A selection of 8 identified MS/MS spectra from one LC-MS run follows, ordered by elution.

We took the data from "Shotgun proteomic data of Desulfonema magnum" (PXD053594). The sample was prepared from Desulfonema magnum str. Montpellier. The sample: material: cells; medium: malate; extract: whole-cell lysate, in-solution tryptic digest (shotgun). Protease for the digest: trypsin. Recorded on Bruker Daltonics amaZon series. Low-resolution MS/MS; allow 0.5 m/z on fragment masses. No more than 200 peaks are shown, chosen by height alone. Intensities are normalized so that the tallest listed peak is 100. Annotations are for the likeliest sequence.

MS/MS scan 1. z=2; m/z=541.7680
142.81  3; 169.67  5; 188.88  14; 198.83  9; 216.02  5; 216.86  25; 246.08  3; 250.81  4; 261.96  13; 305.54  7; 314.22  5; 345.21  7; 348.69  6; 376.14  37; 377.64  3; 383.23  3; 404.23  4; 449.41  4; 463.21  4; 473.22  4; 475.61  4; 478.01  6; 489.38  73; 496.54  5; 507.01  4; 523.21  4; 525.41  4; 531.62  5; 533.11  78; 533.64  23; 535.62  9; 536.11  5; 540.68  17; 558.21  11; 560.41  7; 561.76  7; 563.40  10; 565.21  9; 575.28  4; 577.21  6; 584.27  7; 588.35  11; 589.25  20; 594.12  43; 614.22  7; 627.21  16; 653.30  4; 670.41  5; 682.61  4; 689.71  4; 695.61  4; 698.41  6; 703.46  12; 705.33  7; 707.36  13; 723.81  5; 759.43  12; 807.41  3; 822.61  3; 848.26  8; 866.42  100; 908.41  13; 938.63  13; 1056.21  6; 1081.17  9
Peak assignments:
* 261.96 = y2
* 376.14 = y3
* 489.38 = y4
* 588.35 = y5
* 703.46 = y6
* 866.42 = y7
* 216.86 = b2
* 594.12 = b5
* 707.36 = b6
* 908.41 = b8
* 533.11 = p-H2O^2
* 533.64 = p-NH3^2
Peptide matches:
1. SEYDVINSR | 0.99

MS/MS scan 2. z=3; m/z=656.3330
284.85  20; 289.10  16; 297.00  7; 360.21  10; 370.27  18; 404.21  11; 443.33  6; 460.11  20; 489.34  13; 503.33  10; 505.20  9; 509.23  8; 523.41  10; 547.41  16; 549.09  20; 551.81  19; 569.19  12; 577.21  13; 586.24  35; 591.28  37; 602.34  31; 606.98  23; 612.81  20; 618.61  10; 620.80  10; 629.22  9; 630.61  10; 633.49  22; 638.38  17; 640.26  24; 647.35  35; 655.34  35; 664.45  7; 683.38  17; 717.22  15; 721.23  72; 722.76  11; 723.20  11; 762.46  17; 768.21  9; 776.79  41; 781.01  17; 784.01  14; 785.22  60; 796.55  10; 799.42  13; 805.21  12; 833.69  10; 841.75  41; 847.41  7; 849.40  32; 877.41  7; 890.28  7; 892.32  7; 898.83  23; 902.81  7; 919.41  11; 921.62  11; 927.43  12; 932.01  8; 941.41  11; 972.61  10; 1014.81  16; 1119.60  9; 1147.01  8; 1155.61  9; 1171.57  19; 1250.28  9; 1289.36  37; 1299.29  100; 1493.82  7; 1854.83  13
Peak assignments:
* 360.21 = y3
* 489.34 = y4
* 602.34 = y5
* 717.22 = y6
* 1171.57 = y10
* 586.24 = y10^2
* 664.45 = y11^2
* 443.33 = y11^3
* 721.23 = y12^2
* 785.22 = y13^2
* 841.75 = y14^2
* 898.83 = y15^2
* 927.43 = y16^2
* 618.61 = y16^3
* 640.26 = b6
* 796.55 = b7
* 569.19 = b10^2
* 683.38 = b12^2
* 577.21 = y10-H2O^2
* 509.23 = b5-NH3
* 370.27 = a4
Peptide matches:
1. LGNIQNRPNENDLENVK | 0.99

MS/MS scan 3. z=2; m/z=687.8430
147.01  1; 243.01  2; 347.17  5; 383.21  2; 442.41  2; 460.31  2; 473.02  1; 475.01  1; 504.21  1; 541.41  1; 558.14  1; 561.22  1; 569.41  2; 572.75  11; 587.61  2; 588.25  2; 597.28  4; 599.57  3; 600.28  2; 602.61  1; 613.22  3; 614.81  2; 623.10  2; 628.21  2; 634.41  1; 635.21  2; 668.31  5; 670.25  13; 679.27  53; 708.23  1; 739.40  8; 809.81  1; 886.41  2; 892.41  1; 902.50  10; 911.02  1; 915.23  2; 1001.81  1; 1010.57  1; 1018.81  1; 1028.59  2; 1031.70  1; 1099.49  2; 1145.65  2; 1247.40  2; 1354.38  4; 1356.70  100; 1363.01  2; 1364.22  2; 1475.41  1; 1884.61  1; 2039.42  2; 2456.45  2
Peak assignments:
* 347.17 = y3
* 460.31 = y4
* 597.28 = y5
* 668.31 = y6
* 739.40 = y7
* 902.50 = y8
* 572.75 = y10^2
* 1028.59 = b9
* 1099.49 = b10
Peptide matches:
1. ETLEYAAHLAEK | 0.99

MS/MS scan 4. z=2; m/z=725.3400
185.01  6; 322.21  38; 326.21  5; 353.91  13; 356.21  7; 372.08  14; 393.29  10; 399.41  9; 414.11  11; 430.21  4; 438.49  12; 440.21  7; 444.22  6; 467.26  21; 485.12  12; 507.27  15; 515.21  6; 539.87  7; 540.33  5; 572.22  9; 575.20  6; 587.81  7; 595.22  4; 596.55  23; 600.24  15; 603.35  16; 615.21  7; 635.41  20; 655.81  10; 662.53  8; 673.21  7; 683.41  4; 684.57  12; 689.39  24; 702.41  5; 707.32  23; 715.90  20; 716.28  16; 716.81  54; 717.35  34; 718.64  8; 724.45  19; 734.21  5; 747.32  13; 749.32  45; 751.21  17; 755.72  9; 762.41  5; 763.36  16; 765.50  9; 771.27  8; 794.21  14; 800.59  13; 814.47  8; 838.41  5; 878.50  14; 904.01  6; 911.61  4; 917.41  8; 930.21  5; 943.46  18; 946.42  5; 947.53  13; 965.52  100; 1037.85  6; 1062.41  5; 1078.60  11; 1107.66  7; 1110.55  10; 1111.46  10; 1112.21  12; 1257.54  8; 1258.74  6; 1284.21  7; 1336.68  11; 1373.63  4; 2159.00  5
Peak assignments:
* 322.21 = y2
* 393.29 = y3
* 507.27 = y4
* 635.41 = y5
* 763.36 = y6
* 878.50 = y7
* 965.52 = y8
* 1078.60 = y9
* 539.87 = y9^2
* 596.55 = y10^2
* 372.08 = b3
* 485.12 = b4
* 572.22 = b5
* 943.46 = b8
* 947.53 = y8-H2O
* 467.26 = b4-H2O
* 1110.55 = b10-H2O
* 1257.54 = b11-H2O
* 716.28 = p-H2O^2
* 1258.74 = b11-H2O isotope
Peptide matches:
1. EELISDQQNAFR | 0.99

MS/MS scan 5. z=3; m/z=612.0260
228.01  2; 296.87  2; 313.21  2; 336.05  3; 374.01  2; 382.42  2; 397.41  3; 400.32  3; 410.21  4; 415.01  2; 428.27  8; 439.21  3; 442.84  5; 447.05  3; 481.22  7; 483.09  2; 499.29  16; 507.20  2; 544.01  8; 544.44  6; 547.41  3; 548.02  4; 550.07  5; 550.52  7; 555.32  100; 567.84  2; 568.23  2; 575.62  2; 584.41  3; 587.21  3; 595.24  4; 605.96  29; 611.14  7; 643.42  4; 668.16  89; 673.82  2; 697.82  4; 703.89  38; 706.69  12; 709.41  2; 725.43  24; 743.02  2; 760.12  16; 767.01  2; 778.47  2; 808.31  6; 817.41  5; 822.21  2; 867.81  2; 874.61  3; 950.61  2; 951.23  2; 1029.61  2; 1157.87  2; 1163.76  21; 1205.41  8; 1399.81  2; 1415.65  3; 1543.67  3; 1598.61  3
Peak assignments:
* 442.84 = y8^2
* 555.32 = y10^2
* 668.16 = y12^2
* 703.89 = y13^2
* 760.12 = y14^2
* 499.29 = b5
* 725.43 = b7
* 950.61 = b9
* 1163.76 = b11
* 544.01 = y15-H2O^3
* 410.21 = b4-H2O
* 481.22 = b5-H2O
* 584.41 = a6
* 605.96 = p-H2O^3
Peptide matches:
1. VSQLALLPQGRPEAAQR | 0.99

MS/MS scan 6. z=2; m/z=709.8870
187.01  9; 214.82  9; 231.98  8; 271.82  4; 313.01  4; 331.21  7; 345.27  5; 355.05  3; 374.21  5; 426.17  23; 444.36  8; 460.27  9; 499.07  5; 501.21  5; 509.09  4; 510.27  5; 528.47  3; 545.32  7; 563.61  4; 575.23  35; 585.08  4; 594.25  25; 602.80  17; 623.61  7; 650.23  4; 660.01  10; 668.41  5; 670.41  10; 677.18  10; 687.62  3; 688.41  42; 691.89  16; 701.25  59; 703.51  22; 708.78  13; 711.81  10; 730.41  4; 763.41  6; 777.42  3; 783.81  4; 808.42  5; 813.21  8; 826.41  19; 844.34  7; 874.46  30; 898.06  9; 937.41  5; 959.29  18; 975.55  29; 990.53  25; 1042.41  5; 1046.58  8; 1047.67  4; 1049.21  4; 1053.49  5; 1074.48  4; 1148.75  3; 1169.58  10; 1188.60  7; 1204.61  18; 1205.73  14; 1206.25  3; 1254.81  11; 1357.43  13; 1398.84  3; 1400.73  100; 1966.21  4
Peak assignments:
* 460.27 = y4
* 575.23 = y5
* 688.41 = y6
* 874.46 = y7
* 975.55 = y8
* 1204.61 = y11
* 602.80 = y11^2
* 444.36 = b5
* 545.32 = b6
* 844.34 = b8
* 1074.48 = b10
* 670.41 = y6-H2O
* 426.17 = b5-H2O
* 826.41 = b8-H2O
* 1169.58 = b11-H2O
* 701.25 = p-H2O^2
* 1205.73 = y11 isotope
Peptide matches:
1. TIGTATWIDDLGR | 0.99

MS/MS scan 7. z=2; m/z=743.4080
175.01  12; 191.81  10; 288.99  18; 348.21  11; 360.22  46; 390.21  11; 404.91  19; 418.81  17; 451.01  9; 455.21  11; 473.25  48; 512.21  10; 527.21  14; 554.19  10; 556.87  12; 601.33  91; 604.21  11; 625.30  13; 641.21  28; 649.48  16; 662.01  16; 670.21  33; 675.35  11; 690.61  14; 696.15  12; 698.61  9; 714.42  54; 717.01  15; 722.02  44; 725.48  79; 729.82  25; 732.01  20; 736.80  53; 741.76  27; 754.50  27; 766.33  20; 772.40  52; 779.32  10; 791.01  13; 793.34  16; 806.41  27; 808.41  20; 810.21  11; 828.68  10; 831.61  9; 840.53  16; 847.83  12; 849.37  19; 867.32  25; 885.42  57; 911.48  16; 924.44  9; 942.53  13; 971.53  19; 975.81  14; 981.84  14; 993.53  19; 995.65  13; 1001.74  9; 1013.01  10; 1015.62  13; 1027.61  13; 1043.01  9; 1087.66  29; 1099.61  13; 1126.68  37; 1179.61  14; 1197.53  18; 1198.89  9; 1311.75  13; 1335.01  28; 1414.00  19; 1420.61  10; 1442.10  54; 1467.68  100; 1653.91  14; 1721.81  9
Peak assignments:
* 360.22 = y3
* 473.25 = y4
* 601.33 = y6
* 714.42 = y7
* 971.53 = y10
* 1099.61 = y12
* 772.40 = b9
* 885.42 = b10
* 942.53 = b11
* 1126.68 = b13
* 1197.53 = b14
* 1311.75 = b15
* 455.21 = y4-H2O
* 554.19 = b7-H2O
* 641.21 = b8-H2O
* 924.44 = b11-H2O
* 1179.61 = b14-H2O
* 175.01 = a2 or y1
Peptide matches:
1. SDIAGAGSLIGALANR | 0.99

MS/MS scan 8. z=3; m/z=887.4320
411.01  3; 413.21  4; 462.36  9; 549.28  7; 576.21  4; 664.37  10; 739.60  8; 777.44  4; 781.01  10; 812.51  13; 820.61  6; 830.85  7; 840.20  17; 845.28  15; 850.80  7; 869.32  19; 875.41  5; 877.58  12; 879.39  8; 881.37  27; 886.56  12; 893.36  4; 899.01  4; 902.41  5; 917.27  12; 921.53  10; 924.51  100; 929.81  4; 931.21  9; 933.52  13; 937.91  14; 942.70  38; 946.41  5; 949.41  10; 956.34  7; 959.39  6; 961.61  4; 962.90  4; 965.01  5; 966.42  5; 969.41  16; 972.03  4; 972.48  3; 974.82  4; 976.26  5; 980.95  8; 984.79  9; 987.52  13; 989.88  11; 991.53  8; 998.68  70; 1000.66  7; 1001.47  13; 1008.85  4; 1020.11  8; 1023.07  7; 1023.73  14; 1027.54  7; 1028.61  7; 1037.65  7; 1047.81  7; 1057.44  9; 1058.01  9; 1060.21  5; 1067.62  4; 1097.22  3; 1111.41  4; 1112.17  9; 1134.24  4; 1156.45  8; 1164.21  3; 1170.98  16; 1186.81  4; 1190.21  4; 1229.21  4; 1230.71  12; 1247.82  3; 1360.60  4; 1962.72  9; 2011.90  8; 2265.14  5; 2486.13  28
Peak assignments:
* 820.61 = y14^2
* 869.32 = y15^2
* 998.68 = y17^2
* 1047.81 = y18^2
* 664.37 = b6
* 777.44 = b7
* 1037.65 = b18^2
* 2486.13 = b22
* 933.52 = y16-H2O^2
* 2265.14 = y20-NH3
* 462.36 = b4-H2O
* 549.28 = b5-H2O
* 1028.61 = b18-H2O^2
* 924.51 = b8 or b16^2
* 942.70 = y16^2 or y8
* 881.37 = p-H2O^3
Peptide matches:
1. SKYTSPLFPPPMQFPEPEPISDR | 0.90